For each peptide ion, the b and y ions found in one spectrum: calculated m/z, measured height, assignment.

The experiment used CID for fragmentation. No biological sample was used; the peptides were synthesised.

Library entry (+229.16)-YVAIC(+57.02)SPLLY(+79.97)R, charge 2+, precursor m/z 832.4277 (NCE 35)
393.23,84% [b1] / 418.15,10% [y2] / 492.30,85% [b2] / 531.23,12% [y3] / 563.34,100% [b3] / 586.78,10% [y9 2+] /
636.31,1% [y10 2+] / 644.32,22% [y4] / 676.42,91% [b4] / 741.37,50% [y5] / 836.45,11% [b5] / 923.49,46% [b6] /
988.43,21% [y7] / 1020.54,4% [b7] / 1101.52,56% [y8] / 1133.62,27% [b8] / 1172.55,99% [y9] / 1246.71,25% [b9] /
1271.62,72% [y10] / 1489.74,16% [b10]

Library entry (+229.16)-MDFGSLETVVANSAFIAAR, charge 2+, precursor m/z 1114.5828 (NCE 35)
361.21,8% [b1] / 430.28,6% [y4] / 460.75,9% [y9 2+] / 476.24,100% [b2] / 510.29,6% [y10 2+] / 559.82,5% [y11 2+] /
577.35,16% [y5] / 610.34,2% [y12 2+] / 623.31,28% [b3] / 648.38,22% [y6] / 680.33,7% [b4] / 735.41,21% [y7] /
767.36,38% [b5] / 774.92,8% [y15 2+] / 803.43,9% [y16 2+] / 849.46,24% [y8] / 876.97,7% [y17 2+] / 880.44,38% [b6] /
920.49,92% [y9] / 934.48,12% [y18 2+] / 1009.49,94% [b7] / 1019.56,99% [y10] / 1118.63,6% [y11] / 1209.60,41% [b9] /
1219.68,50% [y12] / 1308.67,28% [b10] / 1348.72,71% [y13] / 1379.71,20% [b11] / 1461.81,31% [y14] / 1493.75,7% [b12] /
1548.84,22% [y15] / 1580.78,3% [b13] / 1605.86,43% [y16] / 1651.82,3% [b14] / 1752.93,41% [y17] / 1798.89,2% [b15] /
1867.95,17% [y18] / 1983.01,3% [b17]

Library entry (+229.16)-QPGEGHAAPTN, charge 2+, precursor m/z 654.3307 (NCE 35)
234.11,2% [y2] / 331.16,39% [y3] / 402.20,12% [y4] / 453.74,36% [b7 2+] / 455.28,2% [b2] / 473.24,1% [y5] /
475.72,10% [y10 2+] / 489.25,50% [b8 2+] / 512.30,2% [b3] / 537.78,7% [b9 2+] / 588.30,23% [b10 2+] / 610.29,28% [y6] /
641.35,3% [b4] / 906.46,25% [b7] / 950.43,4% [y10] / 977.50,100% [b8]

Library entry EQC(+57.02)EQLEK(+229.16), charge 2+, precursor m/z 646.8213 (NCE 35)
258.11,3% [b2] / 376.28,83% [y1] / 418.14,19% [b3] / 438.26,5% [y5 2+] / 505.32,86% [y2] / 518.27,10% [y6 2+] /
547.18,6% [b4] / 582.30,24% [y7 2+] / 618.40,100% [y3] / 675.24,1% [b5] / 746.46,20% [y4] / 788.32,18% [b6] /
875.50,15% [y5] / 917.37,9% [b7] / 1035.53,12% [y6] / 1163.59,2% [y7]

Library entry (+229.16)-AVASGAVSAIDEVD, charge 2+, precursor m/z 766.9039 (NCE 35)
301.21,12% [b1] / 400.28,9% [b2] / 471.31,9% [b3] / 477.18,12% [y4] / 558.34,19% [b4] / 590.27,12% [y5] /
615.37,31% [b5] / 661.30,9% [y6] / 686.40,44% [b6] / 748.34,100% [y7] / 785.47,59% [b7] / 847.40,9% [y8] /
872.50,16% [b8] / 918.44,3% [y9] / 943.54,22% [b9] / 1056.63,50% [b10] / 1062.49,9% [y11] / 1133.53,6% [y12] /
1171.65,6% [b11] / 1232.60,6% [y13] / 1300.69,9% [b12]

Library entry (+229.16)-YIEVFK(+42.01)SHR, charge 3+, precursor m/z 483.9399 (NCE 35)
156.59,3% [y2 2+] / 175.12,17% [y1] / 200.11,9% [y3 2+] / 285.16,14% [y4 2+] / 312.18,19% [y2] / 358.70,92% [y5 2+] /
393.23,6% [b1] / 399.21,100% [y3] / 408.23,92% [y6 2+] / 472.75,10% [y7 2+] / 506.32,23% [b2] / 526.30,3% [b6 2+] /
569.32,74% [y4] / 635.36,93% [b3] / 638.35,22% [b8 2+] / 716.38,47% [y5] / 734.43,53% [b4] / 815.45,6% [y6] /
881.50,9% [b5] / 944.49,1% [y7] / 1051.60,2% [b6]